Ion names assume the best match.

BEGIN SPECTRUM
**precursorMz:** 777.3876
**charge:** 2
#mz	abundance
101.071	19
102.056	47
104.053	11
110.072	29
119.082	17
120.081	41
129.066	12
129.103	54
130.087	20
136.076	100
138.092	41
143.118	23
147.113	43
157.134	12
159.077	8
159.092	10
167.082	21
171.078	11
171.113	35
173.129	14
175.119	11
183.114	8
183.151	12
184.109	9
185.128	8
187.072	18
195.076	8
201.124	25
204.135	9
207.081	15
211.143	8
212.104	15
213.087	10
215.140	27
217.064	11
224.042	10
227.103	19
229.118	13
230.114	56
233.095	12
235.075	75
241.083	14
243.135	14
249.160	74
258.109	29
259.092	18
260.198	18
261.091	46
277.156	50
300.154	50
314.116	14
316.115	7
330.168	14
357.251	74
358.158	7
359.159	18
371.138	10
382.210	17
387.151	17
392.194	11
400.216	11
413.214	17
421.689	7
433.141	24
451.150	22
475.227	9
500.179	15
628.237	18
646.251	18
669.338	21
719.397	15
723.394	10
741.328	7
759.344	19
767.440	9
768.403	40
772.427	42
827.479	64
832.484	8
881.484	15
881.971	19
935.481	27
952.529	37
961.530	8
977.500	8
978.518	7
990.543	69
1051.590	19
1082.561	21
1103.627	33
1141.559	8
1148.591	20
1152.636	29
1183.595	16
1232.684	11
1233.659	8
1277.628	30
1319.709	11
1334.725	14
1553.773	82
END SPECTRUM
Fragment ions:
| m/z | ion |
|---|---|
| 147.113 | y1 |
| 260.198 | y2 |
| 357.251 | y3 |
| 827.479 | y7 |
| 990.543 | y8 |
| 1103.627 | y9 |
| 1232.684 | y10 |
| 1319.709 | y11 |
| 235.075 | b2 |
| 451.150 | b4 |
| 129.103 | y1-18 |
| 130.087 | y1-17 |
| 171.078 | b2-64 |
| 217.064 | b2-18 |
| 258.109 | b3-64 |
| 387.151 | b4-64 |
| 433.141 | b4-18 |
| 207.081 | a2 |
| 1553.773 | parent |
| 330.168 | int. SEL |
| 102.056 | immonium E |
| 104.053 | immonium M |
| 136.076 | immonium Y |
| 159.092 | immonium W |
Sequences that fit: {"M(ox)SSELYGWNLPLK": "99%"}
Modifications: oxidation on M1
Theoretical neutral mass: 1552.7596 Da
Precursor error: +0.7 ppm
Bond coverage: 8 of 12
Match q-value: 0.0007
Taxon: Bacillus subtilis
Precursor neutral mass: 1552.761 Da

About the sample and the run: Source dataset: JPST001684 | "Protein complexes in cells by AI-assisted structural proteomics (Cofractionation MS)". The sample analysed here came from Bacillus subtilis subsp. subtilis str. 168. Conditions of this sample: strain: 168. Proteins were proteolysed with trypsin. Spectra from Q Exactive.